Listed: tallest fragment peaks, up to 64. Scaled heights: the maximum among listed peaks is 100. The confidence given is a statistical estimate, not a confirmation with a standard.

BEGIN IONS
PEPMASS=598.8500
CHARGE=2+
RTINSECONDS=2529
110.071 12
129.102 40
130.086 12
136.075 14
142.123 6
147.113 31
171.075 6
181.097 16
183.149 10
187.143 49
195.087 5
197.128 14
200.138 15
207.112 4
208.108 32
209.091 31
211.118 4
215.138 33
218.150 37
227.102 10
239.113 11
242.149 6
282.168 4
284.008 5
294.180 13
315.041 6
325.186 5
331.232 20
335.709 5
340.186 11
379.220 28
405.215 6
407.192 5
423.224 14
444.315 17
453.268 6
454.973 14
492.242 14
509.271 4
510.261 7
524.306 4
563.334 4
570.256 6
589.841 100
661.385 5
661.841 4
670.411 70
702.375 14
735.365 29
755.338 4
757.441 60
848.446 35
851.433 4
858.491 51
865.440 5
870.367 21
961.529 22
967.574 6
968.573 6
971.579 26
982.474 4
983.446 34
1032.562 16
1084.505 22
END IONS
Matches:
- QPITSPEILAK (prob. 90%)
Calculated mass: 1195.6812 Da | Error: +3.5 ppm | Cleavages seen: 8 of 10 | Precursor neutral mass: 1195.685 Da | Order not fixed by the main ion series: Q1-P2, P6-E7
Matched peaks:
129.10: y1-H2O
130.09: y1-NH3
147.11: y1
187.14: internal-IT-CO
197.13: internal-IT-H2O
200.14: y2-H2O
208.11: b2-H2O
209.09: b2-NH3
215.14: internal-IT
218.15: y2
227.10: internal-PE
331.23: y3
335.71: y6++
340.19: internal-PEI
379.22: y7++
423.22: b4-NH3
444.32: y4
453.27: internal-PEIL
509.27: b5-H2O
510.26: b5-NH3
524.31: internal-PEILA
589.84: parent-H2O++
670.41: y6
735.37: b7-H2O
757.44: y7
848.45: b8-H2O
858.49: y8
961.53: b9-H2O
971.58: y9
1032.56: b10-H2O

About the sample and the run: Derived from Homo sapiens. Precursor fragmentation: HCD.